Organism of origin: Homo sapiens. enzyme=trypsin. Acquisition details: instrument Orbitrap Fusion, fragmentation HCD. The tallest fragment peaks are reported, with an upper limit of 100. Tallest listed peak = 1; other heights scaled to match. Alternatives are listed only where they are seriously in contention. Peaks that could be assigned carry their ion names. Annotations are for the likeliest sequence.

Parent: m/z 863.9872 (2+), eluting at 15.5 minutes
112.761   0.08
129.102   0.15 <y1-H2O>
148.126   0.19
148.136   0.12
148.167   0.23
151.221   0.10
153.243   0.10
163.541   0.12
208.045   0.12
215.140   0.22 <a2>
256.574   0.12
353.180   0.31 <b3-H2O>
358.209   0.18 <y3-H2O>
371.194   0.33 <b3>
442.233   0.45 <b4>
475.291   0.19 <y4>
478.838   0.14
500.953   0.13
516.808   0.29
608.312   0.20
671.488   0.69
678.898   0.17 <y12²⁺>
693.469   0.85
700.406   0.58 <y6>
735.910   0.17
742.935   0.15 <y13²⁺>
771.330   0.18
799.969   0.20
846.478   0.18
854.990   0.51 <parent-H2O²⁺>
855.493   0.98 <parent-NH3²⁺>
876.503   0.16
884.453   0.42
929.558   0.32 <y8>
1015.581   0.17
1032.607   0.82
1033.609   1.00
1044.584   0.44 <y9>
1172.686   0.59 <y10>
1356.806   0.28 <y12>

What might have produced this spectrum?
EIQALKDTKPQVQTK
ID confidence: 99%

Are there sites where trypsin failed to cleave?
Number missed: 1, directly after K6.

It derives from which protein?
Periplakin (PPL, O60437), residues 1275 to 1289.

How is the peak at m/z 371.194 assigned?
The ion b3 gives the peak at m/z 371.194; it corresponds to the first 3 residues (EIQ), charge 1+.